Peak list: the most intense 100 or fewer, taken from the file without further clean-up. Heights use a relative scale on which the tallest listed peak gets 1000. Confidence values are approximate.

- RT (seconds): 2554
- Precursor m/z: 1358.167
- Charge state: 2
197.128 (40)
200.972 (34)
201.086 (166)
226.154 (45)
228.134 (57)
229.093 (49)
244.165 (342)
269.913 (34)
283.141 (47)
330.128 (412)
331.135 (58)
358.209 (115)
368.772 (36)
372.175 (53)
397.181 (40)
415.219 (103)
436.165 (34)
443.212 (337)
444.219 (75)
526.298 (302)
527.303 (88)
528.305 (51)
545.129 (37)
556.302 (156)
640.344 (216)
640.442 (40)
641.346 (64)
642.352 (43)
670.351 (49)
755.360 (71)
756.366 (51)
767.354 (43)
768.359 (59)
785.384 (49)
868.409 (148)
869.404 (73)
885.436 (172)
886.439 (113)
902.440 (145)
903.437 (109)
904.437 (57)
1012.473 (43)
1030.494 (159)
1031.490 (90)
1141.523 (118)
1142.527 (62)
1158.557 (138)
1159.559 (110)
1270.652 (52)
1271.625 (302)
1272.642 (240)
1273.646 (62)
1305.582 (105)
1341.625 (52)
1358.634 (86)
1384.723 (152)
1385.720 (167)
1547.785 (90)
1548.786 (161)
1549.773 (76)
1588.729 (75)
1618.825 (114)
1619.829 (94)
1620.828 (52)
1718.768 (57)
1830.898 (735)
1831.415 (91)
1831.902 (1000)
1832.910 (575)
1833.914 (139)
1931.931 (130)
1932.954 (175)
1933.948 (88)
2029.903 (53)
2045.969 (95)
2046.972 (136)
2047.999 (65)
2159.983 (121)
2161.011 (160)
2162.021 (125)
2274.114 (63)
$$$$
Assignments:
m/z 201.086: b2
m/z 226.154: y2-H2O
m/z 228.134: internal LN
m/z 229.093: internal NN
m/z 244.165: y2
m/z 283.141: internal NPA
m/z 330.128: b3
m/z 331.135: b3 isotope
m/z 358.209: y3
m/z 372.175: internal EEI
m/z 397.181: internal NPAN
m/z 415.219: a4
m/z 443.212: b4
m/z 444.219: b4 isotope
m/z 526.298: y5
m/z 527.303: y5 isotope
m/z 528.305: a5
m/z 556.302: b5
m/z 640.344: y6
m/z 641.346: y6 isotope
m/z 642.352: y6 2nd isotope
m/z 670.351: b6
m/z 755.360: y7
m/z 756.366: y7 isotope
m/z 767.354: b7-NH3
m/z 868.409: b8-NH3
m/z 869.404: b8-NH3 isotope
m/z 885.436: b8
m/z 886.439: b8 isotope
m/z 902.440: y8
m/z 903.437: y8 isotope
m/z 904.437: y8 2nd isotope
m/z 1012.473: y9-H2O
m/z 1030.494: y9
m/z 1031.490: y9 isotope
m/z 1141.523: y10-NH3
m/z 1142.527: y10-NH3 isotope
m/z 1158.557: y10
m/z 1159.559: y10 isotope
m/z 1271.625: y11
m/z 1384.723: y12
m/z 1385.720: y12 isotope
m/z 1547.785: y13
m/z 1548.786: y13 isotope
m/z 1618.825: y14
m/z 1619.829: y14 isotope
m/z 1620.828: y14 2nd isotope
m/z 1830.898: y16
m/z 1831.902: y16 isotope
m/z 1832.910: y16 2nd isotope
m/z 1833.914: y16 3rd isotope
m/z 1931.931: y17
m/z 2045.969: y18
m/z 2046.972: y18 isotope
Shortlist:
1) AEEILNNTPDAYILQQFDNPANPK (very strong, 99%)
PTMs: none | Elemental formula: C120H183N31O41 | Calculated monoisotopic mass: 2714.3188 Da | Backbone bonds with an ion: 19 of 23 | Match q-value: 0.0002 | Measured neutral mass: 2714.319 Da | Order taken from the database: A1-E2, P9-D10, P20-A21, P23-K24

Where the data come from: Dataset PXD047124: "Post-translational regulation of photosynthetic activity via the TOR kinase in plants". The biological source of the sample is Nicotiana benthamiana. Sample conditions: material: leaf; treatment: biotin labelling; time: 2 h; extract: streptavidin enrichment of biotinylated proteins. Protease for the digest: trypsin. The peptide ions were fragmented by HCD; the mass spectrometer was Q Exactive.